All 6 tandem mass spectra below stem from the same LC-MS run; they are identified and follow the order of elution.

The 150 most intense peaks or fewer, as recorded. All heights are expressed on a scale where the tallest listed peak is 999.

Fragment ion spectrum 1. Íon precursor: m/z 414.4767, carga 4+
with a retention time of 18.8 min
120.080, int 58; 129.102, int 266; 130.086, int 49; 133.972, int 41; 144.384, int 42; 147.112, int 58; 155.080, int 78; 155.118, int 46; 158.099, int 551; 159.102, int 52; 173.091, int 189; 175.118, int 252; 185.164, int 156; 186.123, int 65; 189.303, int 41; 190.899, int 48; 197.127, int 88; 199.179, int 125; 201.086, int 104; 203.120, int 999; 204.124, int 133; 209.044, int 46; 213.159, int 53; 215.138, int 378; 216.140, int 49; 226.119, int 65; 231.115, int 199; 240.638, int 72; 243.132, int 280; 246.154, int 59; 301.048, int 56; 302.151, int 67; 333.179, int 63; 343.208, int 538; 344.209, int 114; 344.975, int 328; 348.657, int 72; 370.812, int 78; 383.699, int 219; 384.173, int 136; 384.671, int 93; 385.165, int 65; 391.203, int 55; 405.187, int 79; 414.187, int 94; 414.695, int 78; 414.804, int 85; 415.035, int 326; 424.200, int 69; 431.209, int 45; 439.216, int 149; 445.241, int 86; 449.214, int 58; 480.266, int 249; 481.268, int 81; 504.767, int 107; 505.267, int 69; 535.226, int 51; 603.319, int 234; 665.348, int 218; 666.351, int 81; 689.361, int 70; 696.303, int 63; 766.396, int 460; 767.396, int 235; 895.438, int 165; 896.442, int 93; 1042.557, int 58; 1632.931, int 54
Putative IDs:
1. AELNGKPQKPFGPSGK (0.90)
PTMs: none
Molecular formula: C74H119N21O22
Backbone bonds with an ion: 5 of 15
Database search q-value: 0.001
Identified fragments:
  120.080 imm. F
  129.102 y1-H2O
  130.086 y1-NH3
  147.112 y1
  173.091 a2
  186.123 y2-H2O
  201.086 b2
  445.241 y5
  689.361 y7
  1042.557 y10
Probable second peptide in the scan: MVLETGQHPAR, 3+, precursor 413.55. Ions: y1 175.118, b2 231.115, y2 246.154, y3 343.208, y4 480.266, y6 665.348, y7 766.396, y8 895.438

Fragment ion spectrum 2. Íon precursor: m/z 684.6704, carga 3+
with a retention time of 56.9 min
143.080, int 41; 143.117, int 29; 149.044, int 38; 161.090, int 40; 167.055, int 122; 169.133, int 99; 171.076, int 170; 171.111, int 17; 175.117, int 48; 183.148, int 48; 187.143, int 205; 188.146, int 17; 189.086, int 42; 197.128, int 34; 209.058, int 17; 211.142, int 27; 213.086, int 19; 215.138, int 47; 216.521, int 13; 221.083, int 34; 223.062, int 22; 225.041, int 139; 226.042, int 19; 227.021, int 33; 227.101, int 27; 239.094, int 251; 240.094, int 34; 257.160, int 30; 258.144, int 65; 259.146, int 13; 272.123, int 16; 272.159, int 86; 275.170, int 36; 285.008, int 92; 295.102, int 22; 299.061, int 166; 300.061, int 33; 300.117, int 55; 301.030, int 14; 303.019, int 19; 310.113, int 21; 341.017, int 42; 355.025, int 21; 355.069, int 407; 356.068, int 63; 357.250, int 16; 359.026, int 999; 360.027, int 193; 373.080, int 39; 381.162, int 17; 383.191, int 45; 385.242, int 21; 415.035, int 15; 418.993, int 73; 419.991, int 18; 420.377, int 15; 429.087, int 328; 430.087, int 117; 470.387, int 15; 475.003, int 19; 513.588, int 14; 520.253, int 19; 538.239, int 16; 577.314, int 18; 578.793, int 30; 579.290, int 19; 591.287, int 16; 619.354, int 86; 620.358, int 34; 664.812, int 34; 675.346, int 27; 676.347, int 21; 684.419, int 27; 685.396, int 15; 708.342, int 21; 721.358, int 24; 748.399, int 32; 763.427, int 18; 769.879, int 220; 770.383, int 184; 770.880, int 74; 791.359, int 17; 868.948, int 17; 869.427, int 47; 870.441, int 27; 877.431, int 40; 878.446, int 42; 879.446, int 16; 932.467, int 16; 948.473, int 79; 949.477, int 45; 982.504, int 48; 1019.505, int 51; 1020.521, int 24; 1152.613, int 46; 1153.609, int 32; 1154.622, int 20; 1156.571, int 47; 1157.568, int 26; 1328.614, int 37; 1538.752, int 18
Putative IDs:
1. STEPVPIGDHAAEEPSFIR (0.99)
PTMs: none
Molecular formula: C90H138N24O31
Backbone bonds with an ion: 11 of 18
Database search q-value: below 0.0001
Identified fragments:
  161.090 a2
  171.076 b2-H2O
  175.117 y1
  189.086 b2
  300.117 b3-H2O
  578.793 y10++
  579.290 y10++ iso1
  619.354 y5
  620.358 y5 iso1
  664.812 y12++
  721.358 y13++
  748.399 y6
  769.879 y14++
  770.383 y14++ iso1
  770.880 y14++ iso2
  877.431 y7
  932.467 y17++
  948.473 y8
  949.477 y8 iso1
  1019.505 y9
  1156.571 y10
  1157.568 y10 iso1
  1328.614 y12
  1538.752 y14
Probable second peptide in the scan: TIGLIGHWVDQK, 2+, precursor 683.88. Ions: b2 215.138, b3 272.159, y2 275.170, b4 385.242, y5 675.346, y7 869.427, y8 982.504, y10 1152.613

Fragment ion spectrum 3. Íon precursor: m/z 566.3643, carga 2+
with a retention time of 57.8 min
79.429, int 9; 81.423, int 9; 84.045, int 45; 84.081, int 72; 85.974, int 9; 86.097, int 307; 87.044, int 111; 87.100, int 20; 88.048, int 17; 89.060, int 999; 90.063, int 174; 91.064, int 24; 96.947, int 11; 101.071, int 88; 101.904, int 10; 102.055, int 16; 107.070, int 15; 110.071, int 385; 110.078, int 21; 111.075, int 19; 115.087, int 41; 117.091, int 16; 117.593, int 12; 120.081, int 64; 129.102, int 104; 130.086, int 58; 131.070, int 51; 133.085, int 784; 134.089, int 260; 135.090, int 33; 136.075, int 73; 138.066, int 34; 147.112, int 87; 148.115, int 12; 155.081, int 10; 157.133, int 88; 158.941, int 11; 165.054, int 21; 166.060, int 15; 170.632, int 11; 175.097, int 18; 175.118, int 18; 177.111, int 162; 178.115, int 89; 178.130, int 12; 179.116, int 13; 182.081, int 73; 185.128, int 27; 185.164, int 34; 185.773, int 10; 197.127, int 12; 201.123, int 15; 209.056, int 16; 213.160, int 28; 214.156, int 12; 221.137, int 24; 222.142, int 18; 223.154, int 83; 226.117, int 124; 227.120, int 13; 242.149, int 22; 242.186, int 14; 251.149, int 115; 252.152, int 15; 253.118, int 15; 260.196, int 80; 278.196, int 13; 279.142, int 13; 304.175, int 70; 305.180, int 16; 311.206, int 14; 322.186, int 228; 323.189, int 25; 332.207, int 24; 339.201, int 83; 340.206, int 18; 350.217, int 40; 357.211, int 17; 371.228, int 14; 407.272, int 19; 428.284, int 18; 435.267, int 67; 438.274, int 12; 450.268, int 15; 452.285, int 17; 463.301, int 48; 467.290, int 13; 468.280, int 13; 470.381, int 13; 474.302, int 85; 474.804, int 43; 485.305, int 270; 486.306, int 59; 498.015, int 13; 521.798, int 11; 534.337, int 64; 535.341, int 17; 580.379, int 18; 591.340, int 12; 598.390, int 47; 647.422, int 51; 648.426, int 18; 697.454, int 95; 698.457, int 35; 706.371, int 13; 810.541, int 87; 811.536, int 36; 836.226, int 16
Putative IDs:
1. ALHLVLPQLK (0.99)
PTMs: none
Molecular formula: C54H94N14O12
Backbone bonds with an ion: 7 of 9
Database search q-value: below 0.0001
Identified fragments:
  84.045 imm. Q-NH3
  84.081 imm. K-NH3
  86.097 imm. L/I
  87.100 imm. L/I iso1
  101.071 imm. Q
  110.071 imm. H
  111.075 imm. H iso1
  129.102 y1-H2O
  130.086 y1-NH3
  147.112 y1
  148.115 y1 iso1
  157.133 a2
  185.128 b2
  242.186 y2-H2O
  260.196 y2
  304.175 b3-H2O
  305.180 b3-H2O iso1
  322.186 b3
  323.189 b3 iso1
  339.201 int. LPQ
  340.206 int. LPQ iso1
  350.217 int. HLV
  371.228 y3-NH3
  407.272 a4
  435.267 b4
  452.285 int. LPQL
  463.301 int. LHLV
  468.280 y4-NH3
  474.302 y8++
  474.804 y8++ iso1
  485.305 y4
  486.306 y4 iso1
  534.337 b5
  535.341 b5 iso1
  598.390 y5
  647.422 b6
  648.426 b6 iso1
  697.454 y6
  698.457 y6 iso1
  810.541 y7

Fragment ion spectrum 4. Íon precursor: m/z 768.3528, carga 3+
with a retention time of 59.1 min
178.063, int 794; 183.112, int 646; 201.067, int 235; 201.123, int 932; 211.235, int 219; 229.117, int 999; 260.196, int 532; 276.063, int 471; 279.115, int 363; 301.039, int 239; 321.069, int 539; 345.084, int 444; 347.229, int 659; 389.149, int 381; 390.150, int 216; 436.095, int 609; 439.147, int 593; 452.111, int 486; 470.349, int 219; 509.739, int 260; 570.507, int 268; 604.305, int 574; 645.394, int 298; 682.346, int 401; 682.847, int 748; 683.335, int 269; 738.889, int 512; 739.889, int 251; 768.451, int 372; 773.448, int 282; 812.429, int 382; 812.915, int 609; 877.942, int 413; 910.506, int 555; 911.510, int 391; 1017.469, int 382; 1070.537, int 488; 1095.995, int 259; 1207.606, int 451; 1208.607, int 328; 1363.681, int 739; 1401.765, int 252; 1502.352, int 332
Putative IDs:
1. IDC[Carbamidomethyl]C[Carbamidomethyl]MFIGVHC[Carbamidomethyl]HQANLSLK (0.99)
PTMs: carbamidomethylation on C3, carbamidomethylation on C4 and carbamidomethylation on C11
Molecular formula: C97H155N29O28S4
Backbone bonds with an ion: 13 of 18
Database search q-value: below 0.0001
Identified fragments:
  201.123 a2
  229.117 b2
  260.196 y2
  276.063 int. DC[Carbamidomethyl]
  279.115 int. MF
  321.069 int. C[Carbamidomethyl]C[Carbamidomethyl]
  347.229 y3
  389.149 b3
  390.150 b3 iso1
  436.095 int. DC[Carbamidomethyl]C[Carbamidomethyl]
  439.147 int. C[Carbamidomethyl]MF
  452.111 int. C[Carbamidomethyl]C[Carbamidomethyl]M
  604.305 y10++
  645.394 y6
  682.346 y12++
  738.889 y13++
  773.448 y7
  812.429 y14++
  877.942 y15++
  910.506 y8
  911.510 y8 iso1
  1070.537 y9
  1207.606 y10
  1208.607 y10 iso1
  1363.681 y12

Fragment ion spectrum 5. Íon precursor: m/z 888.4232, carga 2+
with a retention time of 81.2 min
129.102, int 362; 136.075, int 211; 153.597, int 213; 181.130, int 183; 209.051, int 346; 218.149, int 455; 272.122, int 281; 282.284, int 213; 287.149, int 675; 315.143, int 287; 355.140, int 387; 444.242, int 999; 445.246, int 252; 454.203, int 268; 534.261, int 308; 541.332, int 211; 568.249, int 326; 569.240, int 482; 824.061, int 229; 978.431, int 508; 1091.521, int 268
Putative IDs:
1. QWGVDVIGMTNMPEAK (0.90)
PTMs: none
Molecular formula: C77H122N20O24S2
Backbone bonds with an ion: 5 of 15
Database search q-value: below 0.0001
Identified fragments:
  129.102 y1-H2O
  218.149 y2
  272.122 int. GVD
  287.149 a2
  315.143 b2
  355.140 b3-NH3
  444.242 y4
  445.246 y4 iso1
  454.203 b4-NH3
  568.249 b5-H2O
  978.431 y9
  1091.521 y10

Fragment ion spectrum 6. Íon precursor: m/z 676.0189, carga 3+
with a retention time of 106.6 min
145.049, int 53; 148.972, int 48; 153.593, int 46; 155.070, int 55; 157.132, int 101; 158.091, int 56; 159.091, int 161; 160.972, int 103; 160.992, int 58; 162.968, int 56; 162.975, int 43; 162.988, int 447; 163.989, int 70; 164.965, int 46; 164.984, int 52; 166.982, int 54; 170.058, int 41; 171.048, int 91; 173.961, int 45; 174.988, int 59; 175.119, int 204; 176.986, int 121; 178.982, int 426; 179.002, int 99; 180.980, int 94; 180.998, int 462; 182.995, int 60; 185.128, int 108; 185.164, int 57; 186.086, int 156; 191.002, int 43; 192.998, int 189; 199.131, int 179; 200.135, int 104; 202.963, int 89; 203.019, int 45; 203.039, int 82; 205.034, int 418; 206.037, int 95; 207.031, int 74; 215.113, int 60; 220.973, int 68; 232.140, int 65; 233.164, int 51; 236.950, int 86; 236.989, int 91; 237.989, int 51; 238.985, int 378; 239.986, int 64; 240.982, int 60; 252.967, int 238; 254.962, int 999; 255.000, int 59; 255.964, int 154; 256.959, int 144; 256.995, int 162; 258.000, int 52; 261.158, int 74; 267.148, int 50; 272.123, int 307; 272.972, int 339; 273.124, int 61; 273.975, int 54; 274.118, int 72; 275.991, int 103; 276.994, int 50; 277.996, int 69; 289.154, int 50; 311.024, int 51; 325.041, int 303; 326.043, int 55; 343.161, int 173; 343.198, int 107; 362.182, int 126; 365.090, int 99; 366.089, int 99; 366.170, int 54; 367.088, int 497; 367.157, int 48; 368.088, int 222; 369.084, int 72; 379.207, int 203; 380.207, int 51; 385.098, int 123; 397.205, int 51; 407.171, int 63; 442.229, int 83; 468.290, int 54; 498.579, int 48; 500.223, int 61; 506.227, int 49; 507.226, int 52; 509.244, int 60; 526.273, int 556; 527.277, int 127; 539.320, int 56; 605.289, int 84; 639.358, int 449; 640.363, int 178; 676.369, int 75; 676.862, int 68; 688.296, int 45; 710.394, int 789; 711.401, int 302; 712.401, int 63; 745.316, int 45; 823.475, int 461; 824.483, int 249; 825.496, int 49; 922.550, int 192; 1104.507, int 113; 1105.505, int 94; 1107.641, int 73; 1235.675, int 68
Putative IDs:
1. VGDVAYWGAGQVLAIFFGR (0.99)
PTMs: none
Molecular formula: C97H140N24O24
Backbone bonds with an ion: 12 of 18
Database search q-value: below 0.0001
Identified fragments:
  158.091 y1-NH3
  159.091 imm. W
  175.119 y1
  186.086 int. GAG
  215.113 y2-NH3
  232.140 y2
  272.123 b3
  273.124 b3 iso1
  343.161 int. GDVA
  362.182 y3-NH3
  379.207 y3
  380.207 y3 iso1
  407.171 int. YWG
  442.229 b5
  509.244 y4-NH3
  526.273 y4
  527.277 y4 iso1
  605.289 b6
  639.358 y5
  640.363 y5 iso1
  710.394 y6
  711.401 y6 iso1
  712.401 y6 iso2
  823.475 y7
  824.483 y7 iso1
  922.550 y8
  1104.507 b11
  1105.505 b11 iso1
  1235.675 y12

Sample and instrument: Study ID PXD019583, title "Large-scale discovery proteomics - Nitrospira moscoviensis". Species: Nitrospira moscoviensis. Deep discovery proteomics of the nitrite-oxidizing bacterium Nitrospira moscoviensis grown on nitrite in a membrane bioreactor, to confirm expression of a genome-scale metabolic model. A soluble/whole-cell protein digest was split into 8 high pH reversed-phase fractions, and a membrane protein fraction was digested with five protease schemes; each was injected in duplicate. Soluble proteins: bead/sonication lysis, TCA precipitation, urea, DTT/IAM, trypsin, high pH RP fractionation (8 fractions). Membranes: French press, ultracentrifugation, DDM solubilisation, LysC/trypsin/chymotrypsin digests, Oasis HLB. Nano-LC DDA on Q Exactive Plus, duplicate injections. Sample details: run type: fraction series; strain: M-1; genome: NZ_CP011801.1; material: cells; medium: NOB mineral salts medium with nitrite; setting: membrane bioreactor, steady state; extract: soluble protein fraction, high pH reversed-phase fractionated; fraction: high pH fraction 8. Protease for the digest: trypsin.